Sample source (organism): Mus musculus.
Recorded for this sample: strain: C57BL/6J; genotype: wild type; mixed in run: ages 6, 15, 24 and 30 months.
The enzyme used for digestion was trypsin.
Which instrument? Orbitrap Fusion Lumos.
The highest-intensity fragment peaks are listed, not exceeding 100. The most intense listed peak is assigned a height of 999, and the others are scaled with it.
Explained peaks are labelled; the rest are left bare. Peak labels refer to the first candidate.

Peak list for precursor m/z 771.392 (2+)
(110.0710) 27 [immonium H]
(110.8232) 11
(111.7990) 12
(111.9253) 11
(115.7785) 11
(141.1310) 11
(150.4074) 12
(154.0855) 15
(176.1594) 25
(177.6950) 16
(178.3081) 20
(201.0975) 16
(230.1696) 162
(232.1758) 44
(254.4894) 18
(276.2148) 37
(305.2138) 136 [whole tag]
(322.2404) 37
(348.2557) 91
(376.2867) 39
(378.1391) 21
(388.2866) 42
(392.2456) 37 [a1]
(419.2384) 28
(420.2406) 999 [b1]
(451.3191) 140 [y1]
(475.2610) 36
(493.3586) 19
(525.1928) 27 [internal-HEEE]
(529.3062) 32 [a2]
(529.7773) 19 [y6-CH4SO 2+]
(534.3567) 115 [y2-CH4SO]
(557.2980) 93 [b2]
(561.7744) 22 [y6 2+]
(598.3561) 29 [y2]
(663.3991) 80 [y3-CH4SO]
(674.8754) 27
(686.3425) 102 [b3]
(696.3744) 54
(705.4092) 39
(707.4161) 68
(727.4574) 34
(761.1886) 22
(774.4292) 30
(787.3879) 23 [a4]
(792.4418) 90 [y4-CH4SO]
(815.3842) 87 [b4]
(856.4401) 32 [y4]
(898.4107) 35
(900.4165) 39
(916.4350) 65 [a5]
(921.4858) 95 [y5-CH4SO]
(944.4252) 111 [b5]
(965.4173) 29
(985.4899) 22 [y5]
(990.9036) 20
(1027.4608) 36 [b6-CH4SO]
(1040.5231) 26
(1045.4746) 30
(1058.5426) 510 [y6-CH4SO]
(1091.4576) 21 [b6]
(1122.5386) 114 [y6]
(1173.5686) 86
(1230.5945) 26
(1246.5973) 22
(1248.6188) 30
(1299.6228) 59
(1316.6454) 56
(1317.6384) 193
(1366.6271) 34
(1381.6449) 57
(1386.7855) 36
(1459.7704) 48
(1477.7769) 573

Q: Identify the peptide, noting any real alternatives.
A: [TMTpro]-N[Deamidated]HEEEM[Oxidation]K[TMTpro] [very strong, 99%]